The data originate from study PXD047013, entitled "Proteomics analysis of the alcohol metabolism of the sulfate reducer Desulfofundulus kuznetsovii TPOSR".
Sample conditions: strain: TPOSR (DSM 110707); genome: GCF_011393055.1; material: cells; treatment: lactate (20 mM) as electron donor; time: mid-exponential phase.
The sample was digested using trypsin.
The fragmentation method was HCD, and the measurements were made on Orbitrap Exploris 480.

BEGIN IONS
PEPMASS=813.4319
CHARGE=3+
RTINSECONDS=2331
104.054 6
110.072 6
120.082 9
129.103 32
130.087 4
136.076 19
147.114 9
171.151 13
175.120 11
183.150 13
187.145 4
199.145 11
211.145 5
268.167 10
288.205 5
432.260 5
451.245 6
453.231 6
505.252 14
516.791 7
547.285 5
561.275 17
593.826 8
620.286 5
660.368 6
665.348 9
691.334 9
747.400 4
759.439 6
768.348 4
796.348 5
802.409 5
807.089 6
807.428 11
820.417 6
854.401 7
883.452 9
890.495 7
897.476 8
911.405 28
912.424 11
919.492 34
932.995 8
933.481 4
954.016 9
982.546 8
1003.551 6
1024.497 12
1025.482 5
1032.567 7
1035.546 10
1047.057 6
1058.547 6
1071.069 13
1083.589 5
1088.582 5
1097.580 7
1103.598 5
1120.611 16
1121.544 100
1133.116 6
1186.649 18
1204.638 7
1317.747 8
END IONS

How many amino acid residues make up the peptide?
It contains 23 residues.

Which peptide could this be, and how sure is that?
KFTTTGPSVIATLPLGYADGWSR - 0.99

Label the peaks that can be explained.
120.082,immonium F
136.076,immonium Y
175.120,y1
183.150,int(LP-CO)
211.145,int(LP)
268.167,int(PLG)
451.245,b9-H2O 2+
505.252,y4
516.791,b10 2+
561.275,y10 2+
593.826,b12-H2O 2+
620.286,y5
802.409,b8-H2O
807.428,parent-H2O 3+
820.417,b8
911.405,y8
919.492,b9
1024.497,y9
1032.567,b10
1103.598,b11
1121.544,y10
1186.649,b12-H2O
1317.747,b13